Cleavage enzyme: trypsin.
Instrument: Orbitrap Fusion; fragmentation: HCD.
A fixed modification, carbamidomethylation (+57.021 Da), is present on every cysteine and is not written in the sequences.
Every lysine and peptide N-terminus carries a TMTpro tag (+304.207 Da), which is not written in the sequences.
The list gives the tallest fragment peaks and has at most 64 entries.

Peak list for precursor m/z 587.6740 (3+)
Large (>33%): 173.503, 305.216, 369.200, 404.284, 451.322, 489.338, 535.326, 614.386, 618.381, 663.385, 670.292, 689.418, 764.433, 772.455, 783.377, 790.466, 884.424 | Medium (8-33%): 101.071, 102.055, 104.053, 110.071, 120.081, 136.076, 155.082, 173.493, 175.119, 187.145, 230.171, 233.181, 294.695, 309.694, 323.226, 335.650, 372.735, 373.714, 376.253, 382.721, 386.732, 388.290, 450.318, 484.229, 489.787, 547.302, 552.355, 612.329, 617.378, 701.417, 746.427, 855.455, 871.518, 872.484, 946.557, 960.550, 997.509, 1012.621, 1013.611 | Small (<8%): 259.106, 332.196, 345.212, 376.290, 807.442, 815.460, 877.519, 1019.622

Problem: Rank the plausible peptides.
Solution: ALQ[+0.9840]ATVGNSYK
Match probability: 0.99
Runners-up: n/a

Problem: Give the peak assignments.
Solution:
y1	451.322
y2	614.386
y3	701.417
y4	815.460
y5	872.484
b1	376.253
b2	489.338
b3	618.381
b4	689.418
b5	790.466
b7	946.557
y5-NH3	855.455
b5-H2O	772.455
b6-H2O	871.518
GNS internal	259.106
Imm-Y	136.076
intact tag	305.216